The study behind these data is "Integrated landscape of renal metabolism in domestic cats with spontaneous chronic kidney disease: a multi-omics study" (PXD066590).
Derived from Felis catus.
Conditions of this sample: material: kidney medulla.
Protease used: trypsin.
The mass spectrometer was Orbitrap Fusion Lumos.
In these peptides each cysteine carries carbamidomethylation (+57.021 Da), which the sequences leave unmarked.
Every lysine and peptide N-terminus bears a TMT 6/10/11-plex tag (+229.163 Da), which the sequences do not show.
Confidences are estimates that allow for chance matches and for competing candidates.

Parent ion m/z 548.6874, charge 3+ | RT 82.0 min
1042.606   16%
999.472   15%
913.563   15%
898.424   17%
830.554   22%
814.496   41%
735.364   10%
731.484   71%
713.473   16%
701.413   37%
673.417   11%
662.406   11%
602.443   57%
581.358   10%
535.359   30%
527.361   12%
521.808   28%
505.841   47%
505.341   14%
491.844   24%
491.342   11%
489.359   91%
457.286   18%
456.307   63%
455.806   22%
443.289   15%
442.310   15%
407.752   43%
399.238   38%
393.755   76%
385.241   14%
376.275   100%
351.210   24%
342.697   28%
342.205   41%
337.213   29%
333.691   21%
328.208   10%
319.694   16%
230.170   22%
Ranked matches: {"LNMILVQ(+0.98)ILK": "99%"}
Modifications: deamidation on Q7
Monoisotopic mass: 1643.0461 Da
Precursor error: -3.5 ppm
Explained intensity: 42%
From protein: Importin N-terminal domain-containing protein (XPO1, A0ABI7VS72)
Residues the ladder does not order: L1-I4
What each peak is: y1 376.275, y2 489.359, y4 731.484, y3 602.443, b5 814.496, b4 701.413, cleaved tag 230.170, y5 830.554, int MILV 457.286, b7 1042.606, y4-18 713.473, b6 913.563